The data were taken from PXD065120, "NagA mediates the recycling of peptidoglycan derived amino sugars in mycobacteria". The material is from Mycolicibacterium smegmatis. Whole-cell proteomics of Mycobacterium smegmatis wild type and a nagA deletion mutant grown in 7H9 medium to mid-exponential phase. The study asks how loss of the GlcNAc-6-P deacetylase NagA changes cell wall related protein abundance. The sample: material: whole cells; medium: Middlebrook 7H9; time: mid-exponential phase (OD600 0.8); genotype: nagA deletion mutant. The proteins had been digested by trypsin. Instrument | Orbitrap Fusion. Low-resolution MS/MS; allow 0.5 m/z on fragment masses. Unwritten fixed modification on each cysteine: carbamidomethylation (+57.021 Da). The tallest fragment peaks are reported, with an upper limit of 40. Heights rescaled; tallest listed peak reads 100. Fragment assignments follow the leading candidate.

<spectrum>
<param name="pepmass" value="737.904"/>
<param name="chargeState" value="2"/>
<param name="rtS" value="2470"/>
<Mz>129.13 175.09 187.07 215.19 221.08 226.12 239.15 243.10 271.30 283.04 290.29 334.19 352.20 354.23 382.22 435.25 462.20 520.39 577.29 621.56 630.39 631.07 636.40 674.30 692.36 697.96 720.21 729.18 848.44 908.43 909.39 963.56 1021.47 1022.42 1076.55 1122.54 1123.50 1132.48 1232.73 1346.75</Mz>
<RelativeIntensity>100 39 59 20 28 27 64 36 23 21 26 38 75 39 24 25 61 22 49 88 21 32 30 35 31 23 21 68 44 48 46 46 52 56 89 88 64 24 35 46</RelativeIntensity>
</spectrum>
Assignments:
ion	m/z
y7+	848.44
y8+ +D	963.56
y9+ +L	1076.55
y11+ +GV	1232.73
y12+ +N	1346.75
b2+ +KN	243.10
b11++	636.40
y1-H2O+	129.13
b2-NH3+	226.12
b3-NH3+	283.04
b4-NH3+	382.22
a2+	215.19
precursor-H2O++	729.18
Peptide call: KNGVLDYLRPDGK
P(correct): 99%
Runners-up: none found
Mods: none
Chemical formula: C65H107N19O20
Calculated monoisotopic mass: 1473.7940 Da
Explained intensity: 33%
From protein: S-adenosylmethionine synthase (metK, A0QWT3)
Protein positions: 165-177
Organism: Mycolicibacterium smegmatis
Residues whose order the peaks leave open: G3-V4, Y7-D11, G12-K13